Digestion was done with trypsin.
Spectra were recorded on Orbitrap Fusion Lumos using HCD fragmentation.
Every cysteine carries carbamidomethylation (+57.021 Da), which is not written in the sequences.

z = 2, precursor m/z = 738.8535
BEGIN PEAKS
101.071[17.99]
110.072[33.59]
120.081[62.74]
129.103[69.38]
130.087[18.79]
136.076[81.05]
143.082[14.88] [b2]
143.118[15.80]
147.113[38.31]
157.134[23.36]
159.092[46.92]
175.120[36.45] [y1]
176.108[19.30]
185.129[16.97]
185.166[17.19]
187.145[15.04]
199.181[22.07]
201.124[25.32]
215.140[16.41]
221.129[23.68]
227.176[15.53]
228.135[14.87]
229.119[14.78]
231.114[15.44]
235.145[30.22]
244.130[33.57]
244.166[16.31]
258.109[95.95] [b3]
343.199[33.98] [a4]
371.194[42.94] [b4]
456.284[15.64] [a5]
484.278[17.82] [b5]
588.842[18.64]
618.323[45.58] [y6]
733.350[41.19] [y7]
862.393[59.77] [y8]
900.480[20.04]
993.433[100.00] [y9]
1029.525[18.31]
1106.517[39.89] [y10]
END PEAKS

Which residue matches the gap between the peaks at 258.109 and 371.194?
A residue mass of 113.084, that of leucine or isoleucine (L/I), matches the observed gap of 113.085.

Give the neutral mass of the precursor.
1475.692 Da, from (m/z − 1.00728) × 2.

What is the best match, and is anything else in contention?
AADLLMEN(deam)GAESVR, probability 99%

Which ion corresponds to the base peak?
The ion at m/z 993.433 is y9, corresponding to the last 9 residues (MENGAESVR), charge 1+.

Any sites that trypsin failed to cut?
No site was missed.

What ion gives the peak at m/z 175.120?
Ion y1 is the peak at m/z 175.120: the last residue (R), charge 1+.